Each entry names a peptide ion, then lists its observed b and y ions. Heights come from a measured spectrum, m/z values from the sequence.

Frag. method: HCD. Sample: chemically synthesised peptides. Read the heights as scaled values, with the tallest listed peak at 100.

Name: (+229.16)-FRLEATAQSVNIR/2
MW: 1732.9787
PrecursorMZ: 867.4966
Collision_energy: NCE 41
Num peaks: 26
175.119 100 y1
288.203 17 y2
377.239 21 b1
402.246 13 y3
501.314 11 y4
509.798 11 b7++
533.340 27 b2
573.827 69 b8++
588.346 11 y5
617.343 72 b9++
666.877 22 b10++
679.381 9 y12++
716.405 7 y6
723.899 62 b11++
775.466 23 b4
780.441 15 b12++
787.442 13 y7
888.490 14 y8
947.551 7 b6
959.527 33 y9
1018.588 16 b7
1088.569 27 y10
1146.647 11 b8
1201.654 33 y11
1233.679 9 b9
1446.790 11 b11

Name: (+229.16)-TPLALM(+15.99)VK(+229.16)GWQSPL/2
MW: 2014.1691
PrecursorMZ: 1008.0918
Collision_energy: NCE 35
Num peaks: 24
229.155 24 y2
316.187 8 y3
331.218 100 b1
428.271 1 b2
541.355 20 b3
612.392 29 b4
664.922 7 b8++
693.433 4 b9++
725.476 21 b5
786.473 8 b10++
842.987 4 y13++
850.502 21 b11++
872.511 8 b6
894.018 19 b12++
971.580 4 b7
1044.604 22 y7
1143.672 12 y8
1290.708 4 y9
1328.838 2 b8
1385.859 1 b9
1403.792 3 y10
1474.829 2 y11
1684.966 6 y13
1787.029 1 b12

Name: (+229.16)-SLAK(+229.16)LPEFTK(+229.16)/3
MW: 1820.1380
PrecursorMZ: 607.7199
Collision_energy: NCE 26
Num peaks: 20
317.202 5 b1
376.276 6 y1
425.747 8 y5++
429.794 18 b4++
430.286 8 b2
477.323 7 y2
486.336 100 b5++
501.323 3 b3
534.863 3 b6++
599.384 29 b7++
624.392 19 y3
660.918 7 y7++
672.918 9 b8++
696.437 11 y8++
723.442 4 b9++
752.979 10 y9++
850.487 54 y5
858.581 2 b4
963.571 5 y6
971.665 5 b5

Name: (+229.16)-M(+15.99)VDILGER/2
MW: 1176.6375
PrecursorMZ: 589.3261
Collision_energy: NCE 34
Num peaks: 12
175.119 69 y1
361.183 6 y3
377.206 12 b1
474.267 4 y4
587.351 100 y5
591.301 33 b3
702.378 15 y6
704.385 18 b4
801.446 19 y7
817.469 7 b5
874.491 5 b6
1003.533 7 b7

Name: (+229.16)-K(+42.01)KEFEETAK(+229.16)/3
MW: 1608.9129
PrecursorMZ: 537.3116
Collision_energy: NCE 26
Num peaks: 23
224.160 4 y2++
264.689 14 b2++
274.684 10 y3++
329.210 57 b3++
339.205 2 y4++
376.276 80 y1
402.744 35 b4++
447.313 91 y2
467.266 61 b5++
477.261 5 y6++
528.371 35 b2
531.787 46 b6++
548.361 100 y3
582.311 26 b7++
617.829 7 b8++
657.413 34 b3
677.403 73 y4
804.482 16 b4
806.446 34 y5
933.524 13 b5
953.514 5 y6
1062.567 3 b6
1082.557 2 y7

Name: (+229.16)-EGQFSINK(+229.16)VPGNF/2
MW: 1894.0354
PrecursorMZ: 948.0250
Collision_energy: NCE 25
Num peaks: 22
359.213 4 b1
416.234 1 b2
434.203 21 y4
533.272 3 y5
544.293 3 b3
681.893 12 b8++
691.361 3 b4
731.427 100 b9++
778.393 2 b5
779.953 2 b10++
808.464 5 b11++
865.486 16 b12++
890.530 2 y6
891.477 4 b6
1004.573 4 y7
1005.520 3 b7
1117.657 1 y8
1204.689 3 y9
1351.757 1 y10
1362.778 2 b8
1461.847 10 b9
1536.837 1 y12